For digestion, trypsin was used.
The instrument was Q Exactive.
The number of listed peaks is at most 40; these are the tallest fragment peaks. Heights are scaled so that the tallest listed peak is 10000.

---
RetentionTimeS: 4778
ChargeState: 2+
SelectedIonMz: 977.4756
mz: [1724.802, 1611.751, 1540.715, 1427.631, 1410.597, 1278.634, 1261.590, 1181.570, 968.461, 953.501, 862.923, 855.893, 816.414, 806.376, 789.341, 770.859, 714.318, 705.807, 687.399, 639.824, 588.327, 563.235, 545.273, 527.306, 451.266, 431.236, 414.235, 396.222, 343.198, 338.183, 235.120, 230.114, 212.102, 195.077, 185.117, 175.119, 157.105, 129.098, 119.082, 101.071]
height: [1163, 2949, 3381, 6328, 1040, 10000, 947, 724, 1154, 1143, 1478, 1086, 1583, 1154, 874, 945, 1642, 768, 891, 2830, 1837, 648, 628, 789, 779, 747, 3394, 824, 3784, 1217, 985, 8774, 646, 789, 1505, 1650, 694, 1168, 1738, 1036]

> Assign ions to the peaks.
y1+ +R = 175.119 | y2+ +Y = 338.183 | y3+ +I = 451.266 | y4+ +H = 588.327 | y5+ +V = 687.399 | y7+ +HE = 953.501 | y10+ +PNN = 1278.634 | y10++ = 639.824 | y11+ +C[Methylthio] = 1427.631 | y11++ = 714.318 | y12+ +L = 1540.715 | y12++ = 770.859 | y13+ +A = 1611.751 | y13++ = 806.376 | y14++ +I = 862.923 | b2+ +TQ = 230.114 | b3+ +I = 343.198 | b4+ +A = 414.235 | y11-NH3+ = 1410.597 | y11-NH3++ = 705.807 | b2-H2O+ = 212.102 | b4-H2O+ = 396.222 | precursor-H2O++ = 968.461 | Q immonium = 101.071

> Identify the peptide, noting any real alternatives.
1. TQIALC[Methylthio]PNNHEVHIYR	very strong, 99%

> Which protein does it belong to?
Actin related protein 2/3 complex subunit 1B (ARPC1B, A0A8V0ZJA4), residues 115 to 130 (other genes whose proteins hold it: 1).

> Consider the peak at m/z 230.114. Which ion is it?
The m/z 230.114 peak is b2+, meaning the first 2 residues (TQ), charge 1+.

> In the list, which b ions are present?
b2, b3 and b4.